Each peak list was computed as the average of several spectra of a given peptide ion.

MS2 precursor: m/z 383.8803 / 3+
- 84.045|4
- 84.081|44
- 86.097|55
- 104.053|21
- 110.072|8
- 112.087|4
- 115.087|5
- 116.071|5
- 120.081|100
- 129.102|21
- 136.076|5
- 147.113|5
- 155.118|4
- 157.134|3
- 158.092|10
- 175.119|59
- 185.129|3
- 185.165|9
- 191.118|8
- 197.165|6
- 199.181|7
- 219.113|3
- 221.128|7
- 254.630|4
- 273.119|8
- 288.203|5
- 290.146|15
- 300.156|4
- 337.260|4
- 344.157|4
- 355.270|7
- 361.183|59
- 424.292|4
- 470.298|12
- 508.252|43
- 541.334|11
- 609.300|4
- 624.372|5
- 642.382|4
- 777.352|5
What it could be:
- KLIDATFADR, 99%
Formula: C51H84N14O16
Theoretical neutral mass: 1148.6190 Da
Intensity explained: 79%
Backbone bonds with an ion: 7 of 9
Organism: Escherichia coli
Marked peaks: immonium K-NH3 (84.081) | immonium L/I (86.097) | immonium R-NH3 (112.087) | immonium F (120.081) | y1-NH3+ (158.092) | y1+ (175.119) | int(FA-CO) (191.118) | int(FA) (219.113) | y4++ (254.630) | y2-NH3+ (273.119) | y2+ (290.146) | int(IDA) (300.156) | b3-H2O+ (337.260) | y3-NH3+ (344.157) | b3+ (355.270) | y3+ (361.183) | b4+ (470.298) | y4+ (508.252) | b5+ (541.334) | y5+ (609.300) | b6-H2O+ (624.372) | b6+ (642.382) | y7-H2O+ (777.352)

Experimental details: Source organism: Escherichia coli. The peptide ions were fragmented by HCD.